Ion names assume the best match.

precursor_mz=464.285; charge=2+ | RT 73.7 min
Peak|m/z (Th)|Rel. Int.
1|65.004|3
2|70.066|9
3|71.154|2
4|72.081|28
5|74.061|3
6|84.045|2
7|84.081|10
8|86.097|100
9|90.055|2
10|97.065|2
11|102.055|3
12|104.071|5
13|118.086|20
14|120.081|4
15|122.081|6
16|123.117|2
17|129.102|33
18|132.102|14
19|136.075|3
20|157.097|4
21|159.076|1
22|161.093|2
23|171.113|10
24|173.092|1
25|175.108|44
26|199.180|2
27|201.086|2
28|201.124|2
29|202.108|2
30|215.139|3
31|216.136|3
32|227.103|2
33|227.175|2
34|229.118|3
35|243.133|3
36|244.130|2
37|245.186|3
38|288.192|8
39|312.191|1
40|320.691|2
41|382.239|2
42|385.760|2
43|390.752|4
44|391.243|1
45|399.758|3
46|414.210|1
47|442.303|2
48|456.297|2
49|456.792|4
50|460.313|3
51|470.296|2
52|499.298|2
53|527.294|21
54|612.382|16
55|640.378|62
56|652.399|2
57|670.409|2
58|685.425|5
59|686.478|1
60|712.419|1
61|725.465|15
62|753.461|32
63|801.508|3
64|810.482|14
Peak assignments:
118.086	y1
175.108	y2
288.192	y3
414.210	b4
527.294	b5
640.378	b6
320.691	b6^2
753.461	b7
810.482	b8
157.097	y2-H2O
499.298	a5
612.382	a6
725.465	a7
171.113	internal-GL
173.092	internal-EA-CO
199.180	internal-LI-CO
201.086	internal-EA
227.175	internal-LI
72.081	imm. V
84.045	imm. E-H2O
86.097	imm. L/I
102.055	imm. E
Leading candidate: REAGLILGV
Estimated confidence: more likely than not
Neutral mass: 926.555 Da

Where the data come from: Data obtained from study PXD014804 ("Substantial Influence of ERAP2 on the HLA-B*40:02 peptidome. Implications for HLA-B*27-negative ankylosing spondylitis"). Sample source (organism): Homo sapiens. Recorded for this sample: strain: HMy2.C1R transfected with HLA-B*40:02; material: B lymphoblastoid cells; extract: HLA class I-bound peptides (W6/32 immunoaffinity, acid elution). Take into account that no protease digestion was applied to these peptides. MS2 spectra: HCD, acquired on Q Exactive.